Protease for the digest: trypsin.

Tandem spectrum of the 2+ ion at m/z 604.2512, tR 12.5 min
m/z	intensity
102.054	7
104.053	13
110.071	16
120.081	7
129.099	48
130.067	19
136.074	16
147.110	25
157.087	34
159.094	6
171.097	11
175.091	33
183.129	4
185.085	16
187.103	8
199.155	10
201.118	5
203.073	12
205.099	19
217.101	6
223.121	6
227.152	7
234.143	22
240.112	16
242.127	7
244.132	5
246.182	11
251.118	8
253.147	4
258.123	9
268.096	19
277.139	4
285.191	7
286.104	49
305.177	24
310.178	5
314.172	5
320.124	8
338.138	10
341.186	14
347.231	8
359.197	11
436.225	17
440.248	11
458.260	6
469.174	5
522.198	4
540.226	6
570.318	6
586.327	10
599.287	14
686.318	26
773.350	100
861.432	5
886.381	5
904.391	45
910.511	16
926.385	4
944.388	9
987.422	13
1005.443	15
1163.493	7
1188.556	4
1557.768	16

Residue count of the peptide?
Number of residues: 11.

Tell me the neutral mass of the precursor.
1206.488 Da, the result of (m/z minus 1.00728) times 2.

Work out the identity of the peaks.
147.11 [y1] | 234.14 [y2] | 305.18 [y3] | 436.23 [y4] | 599.29 [y5] | 686.32 [y6] | 773.35 [y7] | 904.39 [y8] | 1005.44 [y9] | 886.38 [y8-H2O] | 987.42 [y9-H2O] | 286.10 [b3-H2O] | 469.17 [int. MSSY] | 104.05 [immonium M] | 136.07 [immonium Y]

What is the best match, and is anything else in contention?
DSTMSSYMASK
Estimated probability: 99%

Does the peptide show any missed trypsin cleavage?
No missed sites.

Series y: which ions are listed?
y1, y2, y3, y4, y5, y6, y7, y8 and y9.

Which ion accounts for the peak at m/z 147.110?
The signal at m/z 147.110 corresponds to y1, namely the last residue (K), charge 1+.

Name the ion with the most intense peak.
That peak, m/z 773.350, is y7: the last 7 residues (SSYMASK), charge 1+.